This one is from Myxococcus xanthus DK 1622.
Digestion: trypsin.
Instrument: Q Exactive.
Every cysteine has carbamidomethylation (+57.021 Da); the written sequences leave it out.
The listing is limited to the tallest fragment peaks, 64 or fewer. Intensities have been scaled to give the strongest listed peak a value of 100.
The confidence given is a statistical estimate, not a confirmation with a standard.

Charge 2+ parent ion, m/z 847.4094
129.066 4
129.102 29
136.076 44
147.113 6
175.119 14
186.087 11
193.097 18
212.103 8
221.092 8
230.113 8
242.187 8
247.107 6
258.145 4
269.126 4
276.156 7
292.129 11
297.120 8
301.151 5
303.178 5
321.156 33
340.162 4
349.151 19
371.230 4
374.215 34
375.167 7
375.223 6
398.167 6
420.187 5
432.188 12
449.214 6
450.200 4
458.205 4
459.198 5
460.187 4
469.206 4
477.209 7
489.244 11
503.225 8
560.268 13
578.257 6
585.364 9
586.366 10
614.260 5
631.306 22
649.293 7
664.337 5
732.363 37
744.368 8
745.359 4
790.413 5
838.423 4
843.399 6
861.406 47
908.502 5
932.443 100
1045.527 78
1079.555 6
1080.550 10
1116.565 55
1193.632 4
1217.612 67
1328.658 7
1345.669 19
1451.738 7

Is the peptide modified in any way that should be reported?
No, nothing to report.

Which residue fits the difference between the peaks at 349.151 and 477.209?
Difference 128.058, in line with glutamine (Q) (residue mass 128.059).

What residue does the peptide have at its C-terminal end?
That is arginine (R).

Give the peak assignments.
y1 +R at 175.119, y2 +Q at 303.178, y3 +A at 374.215, y4 +D at 489.244, y7 +TAA at 732.363, y8 +E at 861.406, y9 +A at 932.443, y10 +L at 1045.527, y11 +A at 1116.565, y12 +T at 1217.612, y13 +Q at 1345.669, b2 +GA at 129.066, b3 +G at 186.087, b4 +Y at 349.151, b5 +Q at 477.209, b6 +T at 578.257, b7 +A at 649.293, y8-H2O at 843.399, y13-H2O 2+ at 664.337, b5-H2O at 459.198, b5-NH3 at 460.187, b8-H2O at 744.368, a4 at 321.156, a5 at 449.214, int(GY-CO) at 193.097, int(QT-H2O) at 212.103, int(GY) at 221.092, int(QT) at 230.113, int(YQ) at 292.129, int(QTA) at 301.151, int(AGYQ) at 420.187, int(GYQT) at 450.200, imm(Y) at 136.076

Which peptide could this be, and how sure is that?
* GAGYQTALAETAADAQR: very strong, 99%